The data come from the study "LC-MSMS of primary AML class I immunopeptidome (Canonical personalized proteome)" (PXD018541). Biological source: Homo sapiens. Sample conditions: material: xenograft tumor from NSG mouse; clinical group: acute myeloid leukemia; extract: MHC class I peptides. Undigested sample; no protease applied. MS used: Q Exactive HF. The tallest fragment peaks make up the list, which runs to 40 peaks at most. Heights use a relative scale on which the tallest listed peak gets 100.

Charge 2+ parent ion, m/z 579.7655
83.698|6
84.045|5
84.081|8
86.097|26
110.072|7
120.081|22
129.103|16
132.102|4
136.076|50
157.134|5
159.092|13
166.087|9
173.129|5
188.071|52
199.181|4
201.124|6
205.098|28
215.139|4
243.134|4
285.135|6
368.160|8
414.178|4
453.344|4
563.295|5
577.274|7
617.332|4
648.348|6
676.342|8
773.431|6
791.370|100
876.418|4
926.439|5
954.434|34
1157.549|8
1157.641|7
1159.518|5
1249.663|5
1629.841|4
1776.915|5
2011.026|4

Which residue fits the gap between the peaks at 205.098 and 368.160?
The gap equals 163.062 and corresponds to tyrosine (Y), which has a residue mass of 163.063.

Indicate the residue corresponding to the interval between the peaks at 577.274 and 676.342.
That is a gap of 99.068, so it matches valine (V) (residue mass 99.068).

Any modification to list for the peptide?
Nope.

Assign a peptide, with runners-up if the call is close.
REFGSVDYW [very high]

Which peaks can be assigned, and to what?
[(205.098, "y1 +W"), (368.160, "y2 +Y"), (577.274, "b5"), (676.342, "b6 +V"), (791.370, "b7 +D"), (954.434, "b8 +Y"), (648.348, "a6"), (926.439, "a8"), (84.045, "immonium E-H2O"), (120.081, "immonium F"), (136.076, "immonium Y"), (159.092, "immonium W")]

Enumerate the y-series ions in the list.
y1 and y2.

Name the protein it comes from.
eEF1A lysine and N-terminal methyltransferase (METTL13, Q8N6R0), residues 9 to 17.

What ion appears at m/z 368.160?
That's y2 at m/z 368.160, in other words the last 2 residues (YW), charge 1+.

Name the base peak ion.
The peak at m/z 791.370 belongs to b7, i.e. the first 7 residues (REFGSVD), charge 1+.